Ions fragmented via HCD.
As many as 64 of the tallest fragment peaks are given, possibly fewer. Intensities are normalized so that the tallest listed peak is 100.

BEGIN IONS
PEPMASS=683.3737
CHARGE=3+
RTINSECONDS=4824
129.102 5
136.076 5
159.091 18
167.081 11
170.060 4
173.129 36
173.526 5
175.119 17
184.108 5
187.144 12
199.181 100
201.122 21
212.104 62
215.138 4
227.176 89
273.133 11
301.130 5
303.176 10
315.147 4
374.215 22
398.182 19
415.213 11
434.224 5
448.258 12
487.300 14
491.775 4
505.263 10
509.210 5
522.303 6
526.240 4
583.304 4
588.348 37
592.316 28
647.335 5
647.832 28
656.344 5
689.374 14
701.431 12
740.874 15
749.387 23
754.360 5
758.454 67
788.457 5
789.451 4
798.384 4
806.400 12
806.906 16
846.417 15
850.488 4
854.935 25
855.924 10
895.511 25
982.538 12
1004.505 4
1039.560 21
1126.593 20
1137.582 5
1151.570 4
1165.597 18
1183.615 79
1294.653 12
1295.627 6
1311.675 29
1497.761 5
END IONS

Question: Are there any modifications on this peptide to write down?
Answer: Nope.

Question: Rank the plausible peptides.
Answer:
1. LLLPNWQGSGSHGLTIAQR - confident, 99%

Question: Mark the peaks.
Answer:
159.091,imm. W
175.119,y_1+
184.108,int(PN-CO)
187.144,int(LT-CO)
199.181,a_2+
212.104,int(PN)
215.138,int(LT)
227.176,b_2+
273.133,int(NW-CO)
301.130,int(NW)
303.176,y_2+
315.147,int(WQ)
374.215,y_3+
398.182,int(PNW)
448.258,y_8++
487.300,y_4+
491.775,y_9++
526.240,int(PNWQ)
583.304,y_12-H2O++
588.348,y_5+
592.316,y_12++
647.335,y_13-H2O++
647.832,y_13-NH3++
656.344,y_13++
701.431,y_6+
740.874,y_14-NH3++
749.387,y_14++
758.454,y_7+
806.400,y_15++
806.906,y_15++ iso1
846.417,y_16-NH3++
854.935,y_16++
895.511,y_8+
982.538,y_9+
1039.560,y_10+
1126.593,y_11+
1165.597,y_12-H2O+
1183.615,y_12+
1294.653,y_13-NH3+
1311.675,y_13+
1497.761,y_14+

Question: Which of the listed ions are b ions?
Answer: b2.